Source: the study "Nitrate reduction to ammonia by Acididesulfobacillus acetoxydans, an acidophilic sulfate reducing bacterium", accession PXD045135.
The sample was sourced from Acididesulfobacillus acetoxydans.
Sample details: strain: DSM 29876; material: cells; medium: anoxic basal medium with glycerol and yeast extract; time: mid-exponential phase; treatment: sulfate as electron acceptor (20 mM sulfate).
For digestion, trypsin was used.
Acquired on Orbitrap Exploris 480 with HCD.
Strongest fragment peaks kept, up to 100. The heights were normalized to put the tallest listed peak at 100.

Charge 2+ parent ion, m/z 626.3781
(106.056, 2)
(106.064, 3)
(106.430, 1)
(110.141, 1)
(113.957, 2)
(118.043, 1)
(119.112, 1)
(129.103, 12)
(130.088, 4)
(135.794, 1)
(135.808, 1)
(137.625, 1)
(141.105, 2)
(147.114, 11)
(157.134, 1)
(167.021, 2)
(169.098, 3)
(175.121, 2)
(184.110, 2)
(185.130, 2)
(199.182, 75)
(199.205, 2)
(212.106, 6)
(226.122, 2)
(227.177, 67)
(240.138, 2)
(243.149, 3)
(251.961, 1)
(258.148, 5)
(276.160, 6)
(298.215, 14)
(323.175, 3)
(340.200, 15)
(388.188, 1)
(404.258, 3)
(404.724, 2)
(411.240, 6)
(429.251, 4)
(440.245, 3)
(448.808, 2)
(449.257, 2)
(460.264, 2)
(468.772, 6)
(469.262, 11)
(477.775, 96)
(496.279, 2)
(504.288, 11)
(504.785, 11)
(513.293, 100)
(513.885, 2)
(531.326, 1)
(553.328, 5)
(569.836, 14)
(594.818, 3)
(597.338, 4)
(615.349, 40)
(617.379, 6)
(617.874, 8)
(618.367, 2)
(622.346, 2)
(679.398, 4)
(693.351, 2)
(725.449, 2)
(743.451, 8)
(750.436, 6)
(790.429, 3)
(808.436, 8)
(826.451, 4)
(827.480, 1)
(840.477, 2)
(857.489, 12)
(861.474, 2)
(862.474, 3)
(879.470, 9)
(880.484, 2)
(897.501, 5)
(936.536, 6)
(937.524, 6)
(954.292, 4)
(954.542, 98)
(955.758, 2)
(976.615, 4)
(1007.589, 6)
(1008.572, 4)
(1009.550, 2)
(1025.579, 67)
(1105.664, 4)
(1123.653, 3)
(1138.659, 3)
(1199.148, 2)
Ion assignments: 147.114 y1 +K, 276.160 y2 +E, 615.349 y5 +PNK, 743.451 y6 +K, 857.489 y7 +N, 429.251 y7++, 954.542 y8 +P, 477.775 y8++, 1025.579 y9 +A, 513.293 y9++, 1138.659 y10 +I, 569.836 y10++, 227.177 b2 +LI, 298.215 b3 +A, 553.328 b10++, 129.103 y1-H2O, 130.088 y1-NH3, 258.148 y2-H2O, 597.338 y5-H2O, 936.536 y8-H2O, 937.524 y8-NH3, 468.772 y8-H2O++, 469.262 y8-NH3++, 504.288 y9-H2O++, 504.785 y9-NH3++, 199.182 a2, 617.379 precursor-H2O++, 141.105 int(AP-CO), 157.134 int(IA-CO), 169.098 int(AP), 184.110 int(PN-CO), 185.130 int(IA), 212.106 int(PN), 243.149 int(NK), 340.200 int(PNK), 411.240 int(APNK), 679.398 int(PNKPNK)
Proposed sequence: LIAPNKPNKEK (very strong, 99%)
Elemental formula: C56H98N16O16; Calculated monoisotopic mass: 1250.7347 Da; Matched intensity: 84%; Bond coverage: 8 of 10; Species: Acididesulfobacillus acetoxydans; Precursor neutral mass: 1250.742 Da; Order not shown by the fragments: P7-K9